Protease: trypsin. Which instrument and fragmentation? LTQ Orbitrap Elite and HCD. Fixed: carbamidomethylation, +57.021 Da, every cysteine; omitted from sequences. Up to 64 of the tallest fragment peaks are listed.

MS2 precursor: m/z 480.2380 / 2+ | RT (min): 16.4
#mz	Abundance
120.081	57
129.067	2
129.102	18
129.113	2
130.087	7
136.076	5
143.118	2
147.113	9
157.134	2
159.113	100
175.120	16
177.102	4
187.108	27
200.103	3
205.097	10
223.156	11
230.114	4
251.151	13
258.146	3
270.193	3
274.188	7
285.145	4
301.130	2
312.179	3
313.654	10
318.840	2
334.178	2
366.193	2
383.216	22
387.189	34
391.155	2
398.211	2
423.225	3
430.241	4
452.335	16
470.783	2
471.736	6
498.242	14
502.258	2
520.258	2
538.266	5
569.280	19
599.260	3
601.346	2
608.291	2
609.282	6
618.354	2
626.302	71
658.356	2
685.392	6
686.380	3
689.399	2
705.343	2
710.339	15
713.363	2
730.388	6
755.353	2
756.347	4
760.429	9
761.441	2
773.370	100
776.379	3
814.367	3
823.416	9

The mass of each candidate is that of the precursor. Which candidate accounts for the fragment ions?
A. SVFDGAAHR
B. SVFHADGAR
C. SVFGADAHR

(C)

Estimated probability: 0.99
Annotated peaks: imm F 120.081 | internal GA 129.067 | imm R 129.113 | a(2) 159.113 | y(1) 175.120 | internal FG-CO 177.102 | b(2) 187.108 | internal FG 205.097 | y(5)++ 285.145 | y(2) 312.179 | y(6)++ 313.654 | b(3) 334.178 | y(3)-NH3 366.193 | y(3) 383.216 | y(7)++ 387.189 | y(4) 498.242 | y(5) 569.280 | y(6)-H2O 608.291 | y(6)-NH3 609.282 | y(6) 626.302 | y(7)-H2O 755.353 | y(7)-NH3 756.347 | y(7) 773.370